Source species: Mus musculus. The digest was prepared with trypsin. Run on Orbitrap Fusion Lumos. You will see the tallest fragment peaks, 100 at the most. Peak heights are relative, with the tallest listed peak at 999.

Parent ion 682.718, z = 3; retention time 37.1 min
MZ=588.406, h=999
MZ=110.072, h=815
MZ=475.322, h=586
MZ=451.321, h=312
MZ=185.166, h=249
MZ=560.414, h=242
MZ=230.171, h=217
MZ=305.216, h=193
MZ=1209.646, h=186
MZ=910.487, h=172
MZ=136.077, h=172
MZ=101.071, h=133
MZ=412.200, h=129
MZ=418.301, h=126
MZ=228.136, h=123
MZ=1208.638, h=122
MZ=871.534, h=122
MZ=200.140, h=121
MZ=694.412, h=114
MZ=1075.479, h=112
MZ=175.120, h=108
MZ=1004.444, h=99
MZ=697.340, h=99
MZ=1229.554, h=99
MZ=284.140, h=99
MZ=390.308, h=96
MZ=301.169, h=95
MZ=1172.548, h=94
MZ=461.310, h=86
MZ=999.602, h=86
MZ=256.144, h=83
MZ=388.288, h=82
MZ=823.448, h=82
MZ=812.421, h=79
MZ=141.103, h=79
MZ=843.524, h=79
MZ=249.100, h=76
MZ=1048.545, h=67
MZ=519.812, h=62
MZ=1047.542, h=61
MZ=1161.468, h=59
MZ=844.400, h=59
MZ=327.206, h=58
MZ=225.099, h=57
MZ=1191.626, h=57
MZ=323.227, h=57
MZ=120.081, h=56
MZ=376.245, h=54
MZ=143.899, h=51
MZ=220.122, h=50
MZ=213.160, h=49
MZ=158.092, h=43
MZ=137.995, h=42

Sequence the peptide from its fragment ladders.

The precursor ion at m/z 682.718 carries charge 3+, so its neutral mass is 2045.132 Da.

y ladder (C-terminus first), start = water + proton (19.018):
y1 451.321: +432.303 = K(+304.21)
y3 694.412: +243.091 = a gap that could be D + Q, or E + N, or G + W
y4 823.448: +129.036 = E
y5 910.487: +87.039 = S
y6 1047.542: +137.055 = H
Subtracting the last y ion from MH+: 998.60 = a stretch of undetermined residues

With a proton (1.007) as the starting point, the b ladder from the N-terminus reads:
b1 418.301: +417.294 = L/I with the terminal +304.21
b2 475.322: +57.021 = G
b3 588.406: +113.084 = L/I
b5 871.534: +283.128 = a gap that could be P + W
b6 999.602: +128.068 = Q

These steps get as far as (tmtpro)-LGL[283.128]QHSE[243.091]K(tmtpro), leaving the gaps open. L = Leu or Ile.

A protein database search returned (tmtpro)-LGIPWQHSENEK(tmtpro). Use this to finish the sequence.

The gap of 283.128 is PW, calculated 283.132.
The gap of 243.091 is NE, calculated 243.086.
Its calculated mass is 2045.119 Da, and the precursor gives 2045.132.

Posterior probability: 0.99
Peaks accounted for:
| m/z | ion |
|---|---|
| 101.071 | Imm-Q |
| 110.072 | Imm-H |
| 225.099 | int. HS |
| 256.144 | int. PW-CO |
| 284.140 | int. PW |
| 305.216 | tag ion |
| 390.308 | a1 |
| 412.200 | int. PWQ |
| 418.301 | b1 |
| 451.321 | y1 |
| 475.322 | b2 |
| 560.414 | a3 |
| 588.406 | b3 |
| 694.412 | y3 |
| 823.448 | y4 |
| 871.534 | b5 |
| 910.487 | y5 |
| 999.602 | b6 |
| 1047.542 | y6 |
| 1048.545 | y6 M+1 |